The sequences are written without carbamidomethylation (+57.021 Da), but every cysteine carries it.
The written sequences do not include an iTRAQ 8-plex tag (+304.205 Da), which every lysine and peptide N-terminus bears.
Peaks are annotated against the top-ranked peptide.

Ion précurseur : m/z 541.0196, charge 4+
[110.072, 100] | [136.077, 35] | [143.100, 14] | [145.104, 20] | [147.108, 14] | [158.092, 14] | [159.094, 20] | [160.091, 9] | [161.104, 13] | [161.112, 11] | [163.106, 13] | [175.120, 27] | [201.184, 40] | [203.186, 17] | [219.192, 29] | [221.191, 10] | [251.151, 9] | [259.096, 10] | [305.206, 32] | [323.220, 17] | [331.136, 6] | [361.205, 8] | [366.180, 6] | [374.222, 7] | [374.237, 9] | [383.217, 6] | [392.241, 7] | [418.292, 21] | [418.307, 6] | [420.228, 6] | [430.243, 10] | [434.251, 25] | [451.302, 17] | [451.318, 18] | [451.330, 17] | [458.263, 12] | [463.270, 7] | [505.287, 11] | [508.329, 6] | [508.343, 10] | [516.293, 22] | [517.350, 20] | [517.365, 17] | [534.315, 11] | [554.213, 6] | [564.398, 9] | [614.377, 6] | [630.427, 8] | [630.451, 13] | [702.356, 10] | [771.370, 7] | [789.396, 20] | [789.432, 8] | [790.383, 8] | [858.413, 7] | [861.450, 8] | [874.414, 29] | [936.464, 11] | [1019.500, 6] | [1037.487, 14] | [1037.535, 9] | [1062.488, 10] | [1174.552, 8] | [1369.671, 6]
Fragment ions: y1 +R at 175.120, y5 at 516.293, y6 +W at 702.356, y7 +S at 789.396, y8 +F at 936.464, y9 +T at 1037.535, y10 +H at 1174.552, b1 +H[Oxidation] at 458.263, b5 at 874.414, y1-NH3 at 158.092, y9-H2O at 1019.500, SWG internal at 331.136, imm. H at 110.072, imm. W at 159.094
Top candidate: H[Oxidation]ETADIHTFSWGVANR
Confidence: 90%
Modifications: oxidation on H1; Chemical formula: C88[13C]7H141N28[15N]O29; Intensity explained: 31%; Bonds covered: 9 of 15; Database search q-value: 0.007; Neutral mass: 2160.049 Da; Order not shown by the fragments: E2-D5, G12-N15

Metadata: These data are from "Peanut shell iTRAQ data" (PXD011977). In terms of species, the sample is from Arachis hypogaea. Protease: trypsin. The experiment used TripleTOF 5600 as its mass spectrometer.